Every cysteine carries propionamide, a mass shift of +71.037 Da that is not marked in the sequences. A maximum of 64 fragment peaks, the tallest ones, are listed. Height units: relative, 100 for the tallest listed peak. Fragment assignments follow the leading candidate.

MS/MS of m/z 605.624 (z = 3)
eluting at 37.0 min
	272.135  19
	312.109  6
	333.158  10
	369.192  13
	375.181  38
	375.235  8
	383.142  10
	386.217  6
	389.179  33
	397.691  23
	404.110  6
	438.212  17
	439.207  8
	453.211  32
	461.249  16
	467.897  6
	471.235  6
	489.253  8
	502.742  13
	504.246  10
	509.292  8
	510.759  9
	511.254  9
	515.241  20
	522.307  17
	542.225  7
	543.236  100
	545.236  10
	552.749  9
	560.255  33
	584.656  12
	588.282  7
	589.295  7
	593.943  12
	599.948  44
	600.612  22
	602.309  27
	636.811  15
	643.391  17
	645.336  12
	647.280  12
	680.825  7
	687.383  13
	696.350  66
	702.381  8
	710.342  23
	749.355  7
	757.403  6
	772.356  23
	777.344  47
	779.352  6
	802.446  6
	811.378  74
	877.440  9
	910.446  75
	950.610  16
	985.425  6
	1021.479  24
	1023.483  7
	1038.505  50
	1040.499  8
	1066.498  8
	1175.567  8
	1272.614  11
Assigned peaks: 272.135 = b2; 369.192 = b3; 375.235 = y3; 389.179 = b6^2; 453.211 = b7^2; 502.742 = b8^2; 510.759 = y8-H2O^2; 515.241 = a4; 522.307 = y4; 543.236 = b4; 560.255 = b9^2; 588.282 = y9^2; 599.948 = precursor-NH3^3; 636.811 = y10^2; 647.280 = b10^2; 696.350 = y5; 749.355 = a6; 772.356 = y12^2; 777.344 = b6; 811.378 = y6; 910.446 = y7; 1021.479 = y8-NH3; 1038.505 = y8; 1175.567 = y9; 1272.614 = y10
Leading candidate: RDPCPHQVDCFLSR, probability 99%
Elemental formula: C76H119N25O23S2
Explained intensity: 63%
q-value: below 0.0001
Source protein: Gap junction alpha-1 protein (GJA1, P17302)
Protein's organism: Homo sapiens
Precursor neutral mass: 1813.850 Da

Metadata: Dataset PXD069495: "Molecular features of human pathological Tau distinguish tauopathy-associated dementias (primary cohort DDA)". Derived from Homo sapiens. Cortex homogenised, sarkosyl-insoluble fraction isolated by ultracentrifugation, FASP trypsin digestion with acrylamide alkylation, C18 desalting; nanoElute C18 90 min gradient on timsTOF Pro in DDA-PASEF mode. Recorded for this sample: material: cerebral cortex; clinical group: chronic traumatic encephalopathy; extract: sarkosyl-insoluble fraction. Enzyme used for proteolysis: trypsin. Instrument for these spectra: timsTOF Pro.